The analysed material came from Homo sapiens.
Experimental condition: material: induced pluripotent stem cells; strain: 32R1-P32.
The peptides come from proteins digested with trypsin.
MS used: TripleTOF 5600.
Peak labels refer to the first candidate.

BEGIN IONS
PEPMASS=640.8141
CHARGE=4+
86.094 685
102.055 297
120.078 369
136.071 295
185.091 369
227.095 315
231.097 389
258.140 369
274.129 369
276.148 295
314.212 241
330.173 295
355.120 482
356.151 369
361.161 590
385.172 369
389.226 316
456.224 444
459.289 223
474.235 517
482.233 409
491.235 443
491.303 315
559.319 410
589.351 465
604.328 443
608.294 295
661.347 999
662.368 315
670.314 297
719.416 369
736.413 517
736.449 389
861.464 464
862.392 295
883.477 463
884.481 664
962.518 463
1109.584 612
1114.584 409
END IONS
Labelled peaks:
imm. L/I	86.094
b3+	361.161
b4+	474.235
y6+	736.413
y5+	589.351
y7+	883.477
b4-H2O+	456.224
imm. F	120.078
y2-H2O+	258.140
imm. E	102.055
What it could be:
  LC[+57.0215]SIIYPEENEVTEFFVTLEK, 90%
PTMs: carbamidomethylation on C2
Chemical formula: C117H178N24O38S
Cleavages seen: 5 of 20
Taxon: Homo sapiens
Neutral mass: 2559.227 Da
Residues the ladder does not order: L1-S3, I5-E14, V17-K21